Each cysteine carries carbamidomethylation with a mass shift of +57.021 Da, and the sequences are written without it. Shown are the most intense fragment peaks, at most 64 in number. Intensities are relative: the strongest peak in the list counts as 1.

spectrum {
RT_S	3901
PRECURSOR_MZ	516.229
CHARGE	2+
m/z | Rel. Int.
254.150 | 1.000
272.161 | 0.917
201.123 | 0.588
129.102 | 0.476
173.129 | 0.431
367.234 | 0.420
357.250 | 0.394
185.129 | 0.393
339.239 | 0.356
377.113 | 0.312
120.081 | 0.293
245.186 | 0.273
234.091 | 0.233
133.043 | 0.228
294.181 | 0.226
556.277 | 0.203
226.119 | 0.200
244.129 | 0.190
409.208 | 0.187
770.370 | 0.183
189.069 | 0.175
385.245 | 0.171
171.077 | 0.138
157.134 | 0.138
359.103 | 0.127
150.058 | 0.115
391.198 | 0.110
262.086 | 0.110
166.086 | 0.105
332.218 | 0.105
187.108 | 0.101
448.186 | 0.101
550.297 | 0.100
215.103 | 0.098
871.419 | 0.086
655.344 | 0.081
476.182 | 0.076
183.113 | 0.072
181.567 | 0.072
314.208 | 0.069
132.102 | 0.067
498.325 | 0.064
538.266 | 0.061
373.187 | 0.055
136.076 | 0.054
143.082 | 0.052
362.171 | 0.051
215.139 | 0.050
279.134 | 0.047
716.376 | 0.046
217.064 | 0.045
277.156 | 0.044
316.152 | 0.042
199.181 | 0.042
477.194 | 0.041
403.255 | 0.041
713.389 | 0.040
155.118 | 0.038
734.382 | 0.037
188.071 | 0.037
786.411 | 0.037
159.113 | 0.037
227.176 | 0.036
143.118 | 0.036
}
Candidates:
1. CTDVFDKF (confident, 99%)
Modified residues: only the fixed ones
Elemental formula: C46H66N10O15S
Calculated monoisotopic mass: 1030.4430 Da
Explained intensity: 27%
Backbone bonds with an ion: 7 of 7
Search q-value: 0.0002
Observed mass: 1030.443 Da
Residues the ladder does not order: none
Interpreted peaks:
b(3) 377.113
immonium F 120.081
a(2) 234.091
a(1) 133.043
y(2) 294.181
y(4) 556.277
y(3) 409.208
y(6) 770.370
b(3)-H2O 359.103
y(3)-H2O 391.198
b(2) 262.086
y(1) 166.086
a(4) 448.186
y(7) 871.419
y(5) 655.344
b(4) 476.182
y(4)-H2O 538.266
internal-DVF 362.171
y(2)-NH3 277.156
internal-TDV 316.152

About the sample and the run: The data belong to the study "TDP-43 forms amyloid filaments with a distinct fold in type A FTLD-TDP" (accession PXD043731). organism=Homo sapiens. Protease: chymotrypsin. Fragmentation: HCD; instrument: Orbitrap Eclipse.